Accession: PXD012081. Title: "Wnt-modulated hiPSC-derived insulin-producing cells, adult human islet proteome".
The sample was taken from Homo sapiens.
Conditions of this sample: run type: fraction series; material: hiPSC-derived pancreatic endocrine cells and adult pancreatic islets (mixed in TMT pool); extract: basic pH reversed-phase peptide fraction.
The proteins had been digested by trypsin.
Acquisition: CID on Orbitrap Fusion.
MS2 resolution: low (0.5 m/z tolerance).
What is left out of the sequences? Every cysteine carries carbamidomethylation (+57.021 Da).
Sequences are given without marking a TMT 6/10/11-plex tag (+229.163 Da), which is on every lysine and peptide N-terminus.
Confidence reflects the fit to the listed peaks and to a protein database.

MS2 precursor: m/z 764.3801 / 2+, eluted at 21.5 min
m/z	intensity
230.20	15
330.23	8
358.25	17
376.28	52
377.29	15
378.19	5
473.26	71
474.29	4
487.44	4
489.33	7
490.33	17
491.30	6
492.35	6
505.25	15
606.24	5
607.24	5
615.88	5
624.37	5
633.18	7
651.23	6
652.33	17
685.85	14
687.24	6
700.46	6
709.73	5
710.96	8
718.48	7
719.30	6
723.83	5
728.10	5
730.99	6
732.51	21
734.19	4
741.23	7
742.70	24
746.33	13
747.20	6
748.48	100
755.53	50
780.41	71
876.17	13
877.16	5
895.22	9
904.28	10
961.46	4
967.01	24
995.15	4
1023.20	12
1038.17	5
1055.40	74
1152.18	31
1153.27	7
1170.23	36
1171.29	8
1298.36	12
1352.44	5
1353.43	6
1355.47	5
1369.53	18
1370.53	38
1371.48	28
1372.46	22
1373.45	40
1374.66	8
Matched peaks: 376.28 is y1 +K, 633.18 is y3 +EQ, 780.41 is y4 +M[Oxidation], 1055.40 is y6 +QM[Oxidation], 473.26 is b2 +NE, 748.48 is b4 +QM[Oxidation], 895.22 is b5 +M[Oxidation], 358.25 is y1-H2O, 487.44 is y2-NH3, 755.53 is precursor-H2O^2, 377.29 is y1 M+1, 474.29 is b2 M+1
Candidate sequences:
#1 NEQM[Oxidation]M[Oxidation]EQK: 0.75
#2 anything else: 0.25